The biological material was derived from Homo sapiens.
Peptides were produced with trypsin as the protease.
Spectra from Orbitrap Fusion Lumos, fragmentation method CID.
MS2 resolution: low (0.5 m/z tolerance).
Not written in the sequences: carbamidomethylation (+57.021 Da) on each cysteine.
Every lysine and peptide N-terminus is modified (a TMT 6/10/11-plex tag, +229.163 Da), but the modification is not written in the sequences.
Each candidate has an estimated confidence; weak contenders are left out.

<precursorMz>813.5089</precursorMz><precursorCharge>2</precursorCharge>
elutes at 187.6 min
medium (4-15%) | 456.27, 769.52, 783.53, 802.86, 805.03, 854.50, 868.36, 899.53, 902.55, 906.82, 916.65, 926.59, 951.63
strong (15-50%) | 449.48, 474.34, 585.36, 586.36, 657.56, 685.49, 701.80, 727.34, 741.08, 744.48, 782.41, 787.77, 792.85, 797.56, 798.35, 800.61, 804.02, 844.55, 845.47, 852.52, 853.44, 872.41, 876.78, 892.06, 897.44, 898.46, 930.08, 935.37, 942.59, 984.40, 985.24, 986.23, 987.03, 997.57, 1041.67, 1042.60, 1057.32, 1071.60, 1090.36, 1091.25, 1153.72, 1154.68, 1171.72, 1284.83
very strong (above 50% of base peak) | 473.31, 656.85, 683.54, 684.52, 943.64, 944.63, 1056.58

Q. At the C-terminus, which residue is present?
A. That is lysine (K).

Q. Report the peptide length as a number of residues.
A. It contains 10 residues.

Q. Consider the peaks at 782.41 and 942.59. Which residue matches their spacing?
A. Observed difference: 160.18. Matching residue: cysteine (C) with carbamidomethylation. Residue mass: 160.03.

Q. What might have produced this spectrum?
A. LLEVCVPLPK
Confidence in the match: almost certain
Other contenders: none

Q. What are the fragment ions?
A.
473.31,y2
943.64,b6
683.54,y4
585.36,b3
782.41,y5
844.55,b5
1041.67,y7
1153.72,b8
942.59,y6
456.27,b2
783.53,y5 M+1

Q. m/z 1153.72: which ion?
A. Ion b8 is the peak at m/z 1153.72: the first 8 residues (LLEVCVPL), charge 1+.

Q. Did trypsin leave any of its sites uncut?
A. No.

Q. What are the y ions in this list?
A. y2, y4, y5, y6 and y7.